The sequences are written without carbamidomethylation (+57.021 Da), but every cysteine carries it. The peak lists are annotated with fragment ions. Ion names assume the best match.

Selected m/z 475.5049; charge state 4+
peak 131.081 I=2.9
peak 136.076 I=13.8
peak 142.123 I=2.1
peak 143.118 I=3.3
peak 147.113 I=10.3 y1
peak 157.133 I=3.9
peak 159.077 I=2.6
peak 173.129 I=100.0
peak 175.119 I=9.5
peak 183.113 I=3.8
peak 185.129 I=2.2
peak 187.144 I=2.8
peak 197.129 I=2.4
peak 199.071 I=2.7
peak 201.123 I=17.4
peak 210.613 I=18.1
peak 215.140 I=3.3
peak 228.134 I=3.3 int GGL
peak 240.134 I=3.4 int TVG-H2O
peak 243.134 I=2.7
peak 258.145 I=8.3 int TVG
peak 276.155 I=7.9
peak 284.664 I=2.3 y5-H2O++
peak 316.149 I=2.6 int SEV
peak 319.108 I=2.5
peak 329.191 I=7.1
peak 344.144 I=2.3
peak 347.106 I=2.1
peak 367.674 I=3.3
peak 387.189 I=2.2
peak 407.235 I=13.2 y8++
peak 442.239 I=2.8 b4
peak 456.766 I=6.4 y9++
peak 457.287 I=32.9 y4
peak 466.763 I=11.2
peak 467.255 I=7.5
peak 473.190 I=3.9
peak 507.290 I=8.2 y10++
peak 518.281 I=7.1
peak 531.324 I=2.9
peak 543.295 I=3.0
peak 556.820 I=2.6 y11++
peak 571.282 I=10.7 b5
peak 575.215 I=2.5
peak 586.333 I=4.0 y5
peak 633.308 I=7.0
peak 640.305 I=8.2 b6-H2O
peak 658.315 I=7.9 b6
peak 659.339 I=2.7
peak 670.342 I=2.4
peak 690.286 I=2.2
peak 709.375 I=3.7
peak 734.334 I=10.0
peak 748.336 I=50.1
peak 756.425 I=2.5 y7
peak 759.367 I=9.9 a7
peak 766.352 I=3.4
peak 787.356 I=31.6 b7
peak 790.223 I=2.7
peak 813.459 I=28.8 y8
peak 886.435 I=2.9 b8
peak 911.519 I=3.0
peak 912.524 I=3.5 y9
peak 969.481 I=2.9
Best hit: VRGEESEVTVGGLEPGRK (0.99)
Monoisotopic mass: 1897.9858 Da
Mass error: +2.5 ppm
Matched intensity: 37%
Bonds covered: 11 of 17
Protein: Tenascin-X (TNXB, P22105)
Protein's organism: Homo sapiens
Precursor neutral mass: 1897.990 Da
Residues whose order the peaks leave open: V1-E4, G12-L13, P15-R17

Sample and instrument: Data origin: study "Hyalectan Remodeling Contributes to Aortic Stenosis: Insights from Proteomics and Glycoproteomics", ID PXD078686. The specimen is from Homo sapiens. The sample: material: aortic valve leaflet; extract: 4 M guanidine hydrochloride extract (core matrisome), deglycosylated. Enzymatic digestion was performed using trypsin. Instrument = Q Exactive HF; fragmentation = HCD.